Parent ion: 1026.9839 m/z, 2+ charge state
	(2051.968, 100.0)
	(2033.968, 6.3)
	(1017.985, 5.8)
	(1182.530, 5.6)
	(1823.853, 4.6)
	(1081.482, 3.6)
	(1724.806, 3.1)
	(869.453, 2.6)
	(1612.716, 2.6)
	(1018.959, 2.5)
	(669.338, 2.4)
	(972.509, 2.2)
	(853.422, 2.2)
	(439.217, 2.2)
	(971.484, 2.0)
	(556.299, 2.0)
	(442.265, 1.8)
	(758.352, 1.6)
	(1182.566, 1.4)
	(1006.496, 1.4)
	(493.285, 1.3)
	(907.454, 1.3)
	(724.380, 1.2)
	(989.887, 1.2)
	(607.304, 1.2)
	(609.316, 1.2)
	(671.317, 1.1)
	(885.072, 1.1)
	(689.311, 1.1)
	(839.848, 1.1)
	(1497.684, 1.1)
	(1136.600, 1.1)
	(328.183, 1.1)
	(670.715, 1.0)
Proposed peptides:
* IDVLN[+0.9840]N[+0.9840]SLTGSTFSYEYK: 95%
PTMs: deamidation on N5 and deamidation on N6
Matched intensity: 17%
Assigned peaks:
precursor-H2O²⁺	1017.985
y10	1182.530
y9	1081.482
y14	1612.716
b8-H2O	853.422
y3	439.217
b5	556.299
b7	758.352
b6	671.317
y5	689.311
y13	1497.684
b3	328.183

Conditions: The digestion used trypsin. Peptides were fragmented with CID and the spectra were recorded on timsTOF Pro.